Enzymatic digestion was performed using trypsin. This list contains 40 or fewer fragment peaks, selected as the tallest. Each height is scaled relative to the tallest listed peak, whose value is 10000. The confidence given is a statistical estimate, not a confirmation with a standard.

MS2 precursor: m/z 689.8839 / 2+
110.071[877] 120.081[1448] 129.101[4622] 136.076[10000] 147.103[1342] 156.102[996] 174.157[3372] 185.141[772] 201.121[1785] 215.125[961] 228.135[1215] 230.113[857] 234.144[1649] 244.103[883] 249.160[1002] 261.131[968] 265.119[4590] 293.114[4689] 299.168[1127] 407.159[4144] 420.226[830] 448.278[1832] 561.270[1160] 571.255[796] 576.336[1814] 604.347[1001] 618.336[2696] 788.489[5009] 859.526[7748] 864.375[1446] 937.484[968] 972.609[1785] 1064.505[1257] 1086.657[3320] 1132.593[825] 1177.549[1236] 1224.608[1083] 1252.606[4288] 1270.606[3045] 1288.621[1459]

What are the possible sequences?
1. YENLAVLQTLSK - 99%

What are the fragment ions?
[(234.144, "y(2)"), (448.278, "y(4)"), (576.336, "y(5)"), (788.489, "y(7)"), (859.526, "y(8)"), (972.609, "y(9)"), (1086.657, "y(10)"), (293.114, "b(2)"), (407.159, "b(3)"), (129.101, "y(1)-H2O"), (265.119, "a(2)"), (228.135, "int(NL)"), (230.113, "int(QT)"), (136.076, "imm. Y")]

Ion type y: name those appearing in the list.
y2, y4, y5, y7, y8, y9 and y10.

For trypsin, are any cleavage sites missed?
No, none.

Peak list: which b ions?
b2 and b3.

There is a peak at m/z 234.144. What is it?
Peak at m/z 234.144, assigned y(2): the last 2 residues (SK), charge 1+.